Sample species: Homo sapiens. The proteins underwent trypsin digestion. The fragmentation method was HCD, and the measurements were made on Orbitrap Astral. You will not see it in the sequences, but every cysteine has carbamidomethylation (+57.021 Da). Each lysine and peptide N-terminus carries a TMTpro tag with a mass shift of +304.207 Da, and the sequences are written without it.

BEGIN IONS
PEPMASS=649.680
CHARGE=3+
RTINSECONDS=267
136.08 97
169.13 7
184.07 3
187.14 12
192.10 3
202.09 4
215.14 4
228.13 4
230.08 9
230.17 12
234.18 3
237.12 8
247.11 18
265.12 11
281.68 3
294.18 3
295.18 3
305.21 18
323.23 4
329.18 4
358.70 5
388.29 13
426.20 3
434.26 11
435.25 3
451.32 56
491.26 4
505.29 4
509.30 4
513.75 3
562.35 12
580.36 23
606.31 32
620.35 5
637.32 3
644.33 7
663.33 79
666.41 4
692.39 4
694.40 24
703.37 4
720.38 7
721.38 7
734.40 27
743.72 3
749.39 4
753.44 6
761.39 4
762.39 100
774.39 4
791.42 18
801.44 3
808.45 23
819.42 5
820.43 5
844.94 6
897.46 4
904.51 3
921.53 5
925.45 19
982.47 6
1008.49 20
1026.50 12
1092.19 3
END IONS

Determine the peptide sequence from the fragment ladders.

Precursor (3+) at m/z 649.680: neutral mass 1946.018 Da.

y series, C-terminal end first, starting from the mass of water plus a proton (19.018):
y1 451.32: +432.30 = K(+304.21)
y2 580.36: +129.04 = E
y3 694.40: +114.04 = N
y4 808.45: +114.05 = N
y5 921.53: +113.08 = L/I
Delta (MH+ - last y): 1025.50 = unidentified residues

From the N-terminus, the b series, with one proton (1.007) as its origin:
b1 434.26: +433.25 = E with the terminal +304.21
b3 606.31: +172.05 = a gap consistent with D + G
b4 663.33: +57.02 = G
b5 762.39: +99.06 = V
b6 925.45: +163.06 = Y
b7 1026.50: +101.05 = T

Putting the steps together: E<gap 172.05>GVYTLNNEK. This is not a full sequence. Mass does not tell L from I, so L stands for either.

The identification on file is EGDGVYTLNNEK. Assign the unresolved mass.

GD accounts for the 172.05 gap (calc. 172.048).
The peptide's calculated mass is 1946.024 Da.

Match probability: 0.99
Explained peaks: 136.08 -> imm Y; 187.14 -> int TL-CO; 215.14 -> int TL; 228.13 -> int LN; 237.12 -> int YT-CO; 247.11 -> int YT-H2O; 265.12 -> int YT; 281.68 -> y2-H2O²⁺; 305.21 -> whole tag; 329.18 -> int TLN; 434.26 -> b1; 451.32 -> y1; 562.35 -> y2-H2O; 580.36 -> y2; 606.31 -> b3; 663.33 -> b4; 694.40 -> y3; 734.40 -> a5; 762.39 -> b5; 791.42 -> y4-NH3; 808.45 -> y4; 897.46 -> a6; 904.51 -> y5-NH3; 921.53 -> y5; 925.45 -> b6; 1008.49 -> b7-H2O; 1026.50 -> b7